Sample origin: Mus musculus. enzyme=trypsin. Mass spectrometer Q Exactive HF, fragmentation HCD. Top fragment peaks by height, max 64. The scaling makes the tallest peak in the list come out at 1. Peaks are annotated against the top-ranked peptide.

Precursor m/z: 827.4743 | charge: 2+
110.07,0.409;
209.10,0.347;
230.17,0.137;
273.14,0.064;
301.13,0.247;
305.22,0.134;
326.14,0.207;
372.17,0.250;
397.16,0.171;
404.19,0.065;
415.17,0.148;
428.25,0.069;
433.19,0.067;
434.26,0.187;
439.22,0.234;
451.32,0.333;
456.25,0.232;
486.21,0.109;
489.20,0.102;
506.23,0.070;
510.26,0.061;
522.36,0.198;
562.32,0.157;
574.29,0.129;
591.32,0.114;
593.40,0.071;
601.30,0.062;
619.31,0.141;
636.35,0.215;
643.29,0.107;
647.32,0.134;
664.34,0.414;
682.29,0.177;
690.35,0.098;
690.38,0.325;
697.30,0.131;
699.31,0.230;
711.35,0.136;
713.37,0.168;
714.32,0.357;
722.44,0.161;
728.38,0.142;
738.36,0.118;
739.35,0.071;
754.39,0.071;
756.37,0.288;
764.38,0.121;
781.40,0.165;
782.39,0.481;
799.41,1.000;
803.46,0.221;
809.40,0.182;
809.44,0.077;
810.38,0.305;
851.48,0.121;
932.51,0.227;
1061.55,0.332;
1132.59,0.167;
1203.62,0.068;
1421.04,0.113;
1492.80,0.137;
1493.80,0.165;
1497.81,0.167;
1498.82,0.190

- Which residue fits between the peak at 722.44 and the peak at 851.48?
  The gap amounts to 129.04; the matching residue is glutamate (E) at residue mass 129.04.

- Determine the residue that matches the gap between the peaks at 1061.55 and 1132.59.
  Peak-to-peak difference 71.04; matches alanine (A), residue mass 71.04.

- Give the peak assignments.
  451.32: y1 +K(+304.21); 522.36: y2 +A; 593.40: y3 +A; 722.44: y4 +E; 851.48: y5 +E; 434.26: b1 +(+304.21)-E; 562.32: b2 +Q; 690.38: b3 +Q; 803.46: b4 +L; 932.51: b5 +E; 1061.55: b6 +E; 1132.59: b7 +A; 1203.62: b8 +A; 305.22: whole tag

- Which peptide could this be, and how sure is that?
  (+304.21)-EQQLEEAAK(+304.21) (confidence 99%)

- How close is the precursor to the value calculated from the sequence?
  The error is +6.6 ppm, given a calculated m/z of 827.4688.

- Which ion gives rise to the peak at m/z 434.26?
  mz=434.26; ion=b1; description=the first residue (E), charge 1+

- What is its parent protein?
  Nuclear mitotic apparatus protein 1 (Numa1, E9Q7G0), residues 558 to 566.